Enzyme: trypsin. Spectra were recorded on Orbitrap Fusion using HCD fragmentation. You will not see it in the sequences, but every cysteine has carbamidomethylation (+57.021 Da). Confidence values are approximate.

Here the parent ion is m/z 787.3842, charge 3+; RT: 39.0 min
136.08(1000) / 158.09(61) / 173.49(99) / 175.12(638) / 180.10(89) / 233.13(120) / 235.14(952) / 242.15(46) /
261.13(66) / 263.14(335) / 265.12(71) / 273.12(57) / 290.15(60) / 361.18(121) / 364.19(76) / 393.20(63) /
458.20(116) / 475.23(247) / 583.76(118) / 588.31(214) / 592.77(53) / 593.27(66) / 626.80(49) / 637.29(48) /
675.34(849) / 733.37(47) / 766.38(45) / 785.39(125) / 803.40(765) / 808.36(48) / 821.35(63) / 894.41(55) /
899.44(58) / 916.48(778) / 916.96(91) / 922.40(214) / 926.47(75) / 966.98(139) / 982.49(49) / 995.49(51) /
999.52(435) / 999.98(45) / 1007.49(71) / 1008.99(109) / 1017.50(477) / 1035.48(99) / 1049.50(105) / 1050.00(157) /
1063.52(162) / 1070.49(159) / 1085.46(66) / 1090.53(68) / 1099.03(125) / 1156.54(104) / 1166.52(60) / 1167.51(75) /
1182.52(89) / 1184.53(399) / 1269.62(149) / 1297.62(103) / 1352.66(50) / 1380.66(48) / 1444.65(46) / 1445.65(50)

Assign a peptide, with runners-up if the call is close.
VYTTYRDGNNLM[+15.9949]IQSLNADR
Confidence in the match: 99%
Other candidates: none

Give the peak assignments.
136.08: imm Y
235.14: a2
675.34: y6
916.48: y8
803.40: y7
175.12: y1
1017.50: y18-CH4SO 2+
999.52: y9-CH4SO
1184.53: b10
263.14: b2
475.23: y4
588.31: y5
1063.52: y9
1070.49: b9
1050.00: y18 2+ M+1
1269.62: a11
785.39: y7-H2O
361.18: y3
233.13: internal LM[+15.9949]-CO
583.76: b10-H2O 2+
458.20: y4-NH3
1049.50: y18 2+
1156.54: a10
1297.62: b11
364.19: b3
1167.51: b10-NH3
265.12: internal YT
261.13: internal LM[+15.9949]
593.27: b10 2+ M+1
393.20: y7-H2O 2+
158.09: y1-NH3
1166.52: b10-H2O
290.15: y2
273.12: y2-NH3
592.77: b10 2+
1445.65: b12 M+1
1380.66: b12-CH4SO
242.15: internal IQ
1444.65: b12
766.38: b6-H2O

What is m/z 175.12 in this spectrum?
m/z 175.12: y1, the last residue (R), charge 1+.

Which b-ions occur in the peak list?
b2, b3, b9, b10, b11 and b12.

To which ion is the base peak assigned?
The identity of the m/z 136.08 peak is imm Y: the immonium ion of tyrosine.

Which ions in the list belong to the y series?
y1, y2, y3, y4, y5, y6, y7, y8, y9 and y18.